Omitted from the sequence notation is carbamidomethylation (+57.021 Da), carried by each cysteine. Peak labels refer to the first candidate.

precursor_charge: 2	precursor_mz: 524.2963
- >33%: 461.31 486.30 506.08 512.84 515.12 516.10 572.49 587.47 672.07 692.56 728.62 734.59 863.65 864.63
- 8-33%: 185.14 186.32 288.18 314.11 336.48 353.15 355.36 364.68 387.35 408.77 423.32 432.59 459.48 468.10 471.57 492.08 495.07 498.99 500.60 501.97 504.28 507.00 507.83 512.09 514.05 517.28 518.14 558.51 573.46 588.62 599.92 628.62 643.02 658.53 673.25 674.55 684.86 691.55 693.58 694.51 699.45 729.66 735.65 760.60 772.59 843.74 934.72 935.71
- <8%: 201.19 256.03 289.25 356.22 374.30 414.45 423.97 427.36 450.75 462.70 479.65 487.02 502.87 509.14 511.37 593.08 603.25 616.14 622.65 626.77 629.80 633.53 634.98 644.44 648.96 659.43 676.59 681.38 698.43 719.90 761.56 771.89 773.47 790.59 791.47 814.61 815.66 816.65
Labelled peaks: 185.14 b(2) | 288.18 y(2) | 314.11 b(3) | 387.35 y(3) | 432.59 y(7)^2 | 461.31 b(4) | 468.10 y(8)^2 | 515.12 prec-18^2 | 587.47 y(5) | 734.59 y(6) | 735.65 y(6) isotope | 760.60 b(7) | 761.56 b(7) isotope | 863.65 y(7) | 864.63 y(7) isotope | 934.72 y(8)
Peptide: IAEFAEVIR
ID confidence: 0.99
Precursor mass error: +1.9 ppm; Matched intensity: 32%; Bond coverage: 6 of 8; Protein match: glutathione transferase (SELMODRAFT_271536, D8SFK5); Neutral mass: 1046.578 Da; Order not shown by the fragments: A5-E6, I8-R9

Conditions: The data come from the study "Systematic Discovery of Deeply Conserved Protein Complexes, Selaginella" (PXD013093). The sample was sourced from Selaginella moellendorffii. Experimental condition: run type: fraction series; material: green tissue; extract: native protein extract, size exclusion chromatography; fraction: SEC fraction 33. Peptides were generated by digestion with trypsin. Recorded on Orbitrap Fusion Lumos. Fragment m/z values are accurate only to about 0.5.